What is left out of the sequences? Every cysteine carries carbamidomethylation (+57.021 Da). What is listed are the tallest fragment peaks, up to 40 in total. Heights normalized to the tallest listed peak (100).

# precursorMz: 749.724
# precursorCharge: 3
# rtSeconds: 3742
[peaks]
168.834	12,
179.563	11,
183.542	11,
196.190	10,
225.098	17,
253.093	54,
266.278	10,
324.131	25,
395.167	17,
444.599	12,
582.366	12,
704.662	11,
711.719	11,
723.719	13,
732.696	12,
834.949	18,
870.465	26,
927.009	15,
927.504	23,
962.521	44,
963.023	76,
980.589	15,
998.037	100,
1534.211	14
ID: DHAALAQERQQLQAARQELA [probable, 90%]
Mods: none; Chemical formula: C93H155N33O32; Calculated mass: 2246.1516 Da; Backbone bonds with an ion: 5 of 19; Protein match: Rho guanine nucleotide exchange factor 28 (LOC113495890, A0A7E5VQY6); Protein positions: 1106-1125; Observed mass: 2246.150 Da
Fragment annotation:
  834.949 y14^2
  870.465 y15^2
  927.009 y16^2
  962.521 y17^2
  998.037 y18^2
  253.093 b2
  324.131 b3
  395.167 b4
  225.098 a2
  927.504 y16^2 13C
  963.023 y17^2 13C

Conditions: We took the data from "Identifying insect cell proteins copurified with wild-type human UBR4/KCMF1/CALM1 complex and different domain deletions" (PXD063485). This one is from Trichoplusia ni. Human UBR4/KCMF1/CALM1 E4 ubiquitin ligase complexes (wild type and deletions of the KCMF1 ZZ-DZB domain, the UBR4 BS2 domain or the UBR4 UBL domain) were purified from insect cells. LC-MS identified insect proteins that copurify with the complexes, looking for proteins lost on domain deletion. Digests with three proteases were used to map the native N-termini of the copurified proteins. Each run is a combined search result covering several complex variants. Recorded for this sample: strain: High Five cells; material: purified recombinant human UBR4/KCMF1/CALM1 complex with copurified insect proteins; extract: HisTrap affinity and size-exclusion purification. Cleaved with Asp-N. Fragmentation: HCD; instrument: Orbitrap Exploris 480.